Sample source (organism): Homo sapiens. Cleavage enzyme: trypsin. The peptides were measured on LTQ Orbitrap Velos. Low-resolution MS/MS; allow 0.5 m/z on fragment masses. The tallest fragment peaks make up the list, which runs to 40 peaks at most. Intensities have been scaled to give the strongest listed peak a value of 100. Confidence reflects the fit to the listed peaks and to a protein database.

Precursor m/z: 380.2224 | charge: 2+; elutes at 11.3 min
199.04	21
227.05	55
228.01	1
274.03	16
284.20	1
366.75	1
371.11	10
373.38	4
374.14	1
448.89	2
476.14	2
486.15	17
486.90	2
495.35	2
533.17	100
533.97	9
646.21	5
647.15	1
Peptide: ILGSDVR (99%)
Mods: none
Formula: C32H58N10O11
Theoretical neutral mass: 758.4287 Da
Matched intensity: 89%
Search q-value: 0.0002
Protein: Apolipoprotein B-100 (APOB, P04114)
Neutral mass: 758.430 Da
Order not fixed by the main ion series: G3-D5, V6-R7
Ions assigned:
199.04	21 [a2]
227.05	55 [b2]
228.01	1 [unknown]
274.03	16 [y2]
284.20	1 [unknown]
366.75	1 [unknown]
371.11	10 [unknown]
373.38	4 [unknown]
374.14	1 [unknown]
448.89	2 [unknown]
476.14	2 [unknown]
486.15	17 [b5]
486.90	2 [unknown]
495.35	2 [unknown]
533.17	100 [y5]
533.97	9 [y5 iso1]
646.21	5 [y6]
647.15	1 [y6 iso1]